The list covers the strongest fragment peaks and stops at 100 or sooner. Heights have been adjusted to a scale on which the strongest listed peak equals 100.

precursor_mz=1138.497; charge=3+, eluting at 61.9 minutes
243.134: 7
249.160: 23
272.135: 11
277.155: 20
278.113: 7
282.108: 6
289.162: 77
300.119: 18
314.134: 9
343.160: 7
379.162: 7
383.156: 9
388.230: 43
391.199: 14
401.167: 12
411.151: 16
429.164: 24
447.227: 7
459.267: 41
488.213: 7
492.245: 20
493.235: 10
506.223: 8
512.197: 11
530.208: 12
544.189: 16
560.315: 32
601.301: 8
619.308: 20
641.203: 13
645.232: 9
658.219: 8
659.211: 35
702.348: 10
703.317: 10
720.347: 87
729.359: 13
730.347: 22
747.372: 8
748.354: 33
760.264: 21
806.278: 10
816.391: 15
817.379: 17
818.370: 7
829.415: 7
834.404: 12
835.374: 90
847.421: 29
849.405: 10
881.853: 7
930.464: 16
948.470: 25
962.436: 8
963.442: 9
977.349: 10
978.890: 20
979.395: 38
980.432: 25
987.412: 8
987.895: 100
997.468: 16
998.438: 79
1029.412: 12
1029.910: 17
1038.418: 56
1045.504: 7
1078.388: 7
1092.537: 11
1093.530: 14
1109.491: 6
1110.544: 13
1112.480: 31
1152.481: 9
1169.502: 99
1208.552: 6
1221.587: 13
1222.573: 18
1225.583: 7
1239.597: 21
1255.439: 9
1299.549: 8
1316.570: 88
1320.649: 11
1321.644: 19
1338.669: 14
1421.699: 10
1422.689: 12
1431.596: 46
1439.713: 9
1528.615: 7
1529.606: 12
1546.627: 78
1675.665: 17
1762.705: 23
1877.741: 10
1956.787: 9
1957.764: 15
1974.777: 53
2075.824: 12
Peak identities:
mz,ion
289.162,y2
388.230,y3
459.267,y4
560.315,y5
835.374,y7
998.438,y8
1112.480,y9
1169.502,y10
1316.570,y11
1431.596,y12
1546.627,y13
1675.665,y14
1762.705,y15
881.853,y15++
1877.741,y16
1974.777,y17
987.895,y17++
2075.824,y18
1038.418,y18++
1152.481,y20++
277.155,b2
391.199,b3
492.245,b4
747.372,b7
834.404,b8
997.468,b9
1110.544,b10
1239.597,b11
1338.669,b12
1439.713,b13
272.135,y2-NH3
703.317,y6-H2O
1299.549,y11-NH3
1528.615,y13-H2O
1529.606,y13-NH3
1956.787,y17-H2O
1957.764,y17-NH3
978.890,y17-H2O++
1029.412,y18-H2O++
1029.910,y18-NH3++
729.359,b7-H2O
730.347,b7-NH3
816.391,b8-H2O
817.379,b8-NH3
980.432,b9-NH3
1092.537,b10-H2O
1093.530,b10-NH3
1221.587,b11-H2O
1222.573,b11-NH3
1320.649,b12-H2O
1321.644,b12-NH3
1421.699,b13-H2O
1422.689,b13-NH3
249.160,a2
243.134,internal LE
278.113,internal YN
282.108,internal PDS-H2O
300.119,internal PDS
314.134,internal TPD
343.160,internal PSAS
379.162,internal YNT
401.167,internal TPDS
429.164,internal PDSE
506.223,internal PSASY
544.189,internal PDSEN[+0.9840]
619.308,internal PSASYL
979.395,y17-H2O++ iso1
Ranking:
1. IYNTPSASYLEVTPDSEN[+0.9840]DFGNYNC[+58.0055]TAVNR, very likely, 90%
Measured neutral mass: 3412.469 Da

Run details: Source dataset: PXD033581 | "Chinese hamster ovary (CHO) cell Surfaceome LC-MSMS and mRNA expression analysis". Sample origin: Cricetulus griseus. Recorded for this sample: strain: CHO cells; material: cells; extract: cell surface capture N-glycopeptides (biotin hydrazide, streptavidin, PNGaseF release). The enzyme used for digestion was trypsin. Mass spectrometer used: Q Exactive HF-X.